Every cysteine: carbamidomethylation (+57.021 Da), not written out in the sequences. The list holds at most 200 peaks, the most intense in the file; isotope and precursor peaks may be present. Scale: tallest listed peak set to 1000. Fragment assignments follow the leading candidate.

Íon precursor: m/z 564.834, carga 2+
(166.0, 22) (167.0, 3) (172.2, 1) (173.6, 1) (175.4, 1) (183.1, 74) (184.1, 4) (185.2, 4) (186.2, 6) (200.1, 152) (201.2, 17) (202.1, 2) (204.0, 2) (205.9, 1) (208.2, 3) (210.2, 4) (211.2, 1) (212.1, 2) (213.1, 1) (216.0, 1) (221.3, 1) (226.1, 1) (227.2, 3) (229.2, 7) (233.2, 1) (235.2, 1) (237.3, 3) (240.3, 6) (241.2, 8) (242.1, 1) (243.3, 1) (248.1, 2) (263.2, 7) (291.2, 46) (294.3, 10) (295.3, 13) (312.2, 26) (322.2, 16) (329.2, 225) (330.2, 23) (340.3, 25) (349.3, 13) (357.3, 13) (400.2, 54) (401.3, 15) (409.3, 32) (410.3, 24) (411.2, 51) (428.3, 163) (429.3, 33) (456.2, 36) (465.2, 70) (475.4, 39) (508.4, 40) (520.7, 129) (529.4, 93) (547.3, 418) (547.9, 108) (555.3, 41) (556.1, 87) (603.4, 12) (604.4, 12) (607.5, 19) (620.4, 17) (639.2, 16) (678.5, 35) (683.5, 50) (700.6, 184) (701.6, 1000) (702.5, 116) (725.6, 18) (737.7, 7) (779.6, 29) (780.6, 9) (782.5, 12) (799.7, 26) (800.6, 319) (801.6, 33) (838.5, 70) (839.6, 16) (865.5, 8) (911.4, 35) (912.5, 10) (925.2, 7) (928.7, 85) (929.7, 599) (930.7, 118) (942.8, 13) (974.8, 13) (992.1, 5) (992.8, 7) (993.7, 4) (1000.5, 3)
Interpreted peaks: y_2 (291.2), y_4 (475.4), y_6 (701.6), y_7 (800.6), y_8 (929.7), y_9++ (529.4), b_2 (200.1), b_3 (329.2), b_4 (428.3), b_8 (838.5), y_6-H2O (683.5), b_2-NH3 (183.1), b_3-NH3 (312.2), b_4-NH3 (411.2), b_5-NH3 (508.4), a_4 (400.2), precursor-H2O++ (556.1), b_4 13C (429.3), y_6 13C (702.5), y_7 13C (801.6), b_8 13C (839.6), y_8 13C (930.7)
What it could be:
#1 AQEVPEAIK(+8)K(+8) (very high, 99%)
Modified residues: a heavy SILAC label on K9 and a heavy SILAC label on K10 | Calculated mass: 1127.6521 Da | Matched intensity: 67% | Protein: Small ribosomal subunit protein uS5 (rpsE, A6QJ75)

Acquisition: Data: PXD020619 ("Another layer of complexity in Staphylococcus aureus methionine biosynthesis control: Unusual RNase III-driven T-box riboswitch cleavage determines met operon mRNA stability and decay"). Taxon: Staphylococcus aureus subsp. aureus str. Newman. The sample: strain: Newman; material: cells; medium: chemically defined medium without methionine; treatment: methionine addition after methionine deprivation; dose: 10 mM methionine. Digestion enzyme: trypsin. Fragment tolerance: 0.5 m/z.